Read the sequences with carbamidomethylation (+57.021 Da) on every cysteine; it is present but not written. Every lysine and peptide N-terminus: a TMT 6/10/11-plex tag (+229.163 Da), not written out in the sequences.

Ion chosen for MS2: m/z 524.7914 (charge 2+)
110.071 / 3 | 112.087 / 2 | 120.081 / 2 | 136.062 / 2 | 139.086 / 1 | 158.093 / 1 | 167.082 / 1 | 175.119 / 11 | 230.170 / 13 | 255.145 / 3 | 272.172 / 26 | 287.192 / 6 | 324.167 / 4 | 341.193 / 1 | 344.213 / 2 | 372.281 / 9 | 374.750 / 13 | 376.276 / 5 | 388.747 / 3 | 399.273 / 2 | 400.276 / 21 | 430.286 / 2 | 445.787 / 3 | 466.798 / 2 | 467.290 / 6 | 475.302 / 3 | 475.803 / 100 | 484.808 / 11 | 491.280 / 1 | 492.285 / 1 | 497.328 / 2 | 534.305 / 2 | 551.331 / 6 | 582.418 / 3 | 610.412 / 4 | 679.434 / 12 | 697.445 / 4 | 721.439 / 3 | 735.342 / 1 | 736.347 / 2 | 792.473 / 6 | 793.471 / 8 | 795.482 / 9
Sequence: GLPLS(ph)PR
Posterior probability: 0.99
Calculated mass: 1047.5681 Da | Share of listed intensity explained: 69% | Backbone bonds with an ion: 6 of 6 | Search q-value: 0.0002 | Neutral mass: 1047.568 Da | Residues the ladder does not order: none
Labelled peaks:
imm R-NH3 112.087
y1-NH3 158.093
y1 175.119
cleaved tag 230.170
y2-NH3 255.145
y2 272.172
b1 287.192
y3-H3PO4 341.193
a2 372.281
b2 400.276
prec-H3PO4^2 475.803
b3 497.328
y5-H3PO4 551.331
a4 582.418
b4 610.412
b5-H3PO4 679.434

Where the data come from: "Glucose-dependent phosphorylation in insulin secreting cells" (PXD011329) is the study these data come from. Organism of origin: Rattus norvegicus. Recorded for this sample: strain: INS-1E; material: cell lysate; medium: Krebs-Ringer bicarbonate HEPES buffer; extract: TiO2 phosphopeptide-enriched; multiplexed conditions: high glucose 16.7 mM and low glucose 2.5 mM at 5, 30 and 60 min. The sample was digested using trypsin. MS instrument: LTQ Orbitrap Elite.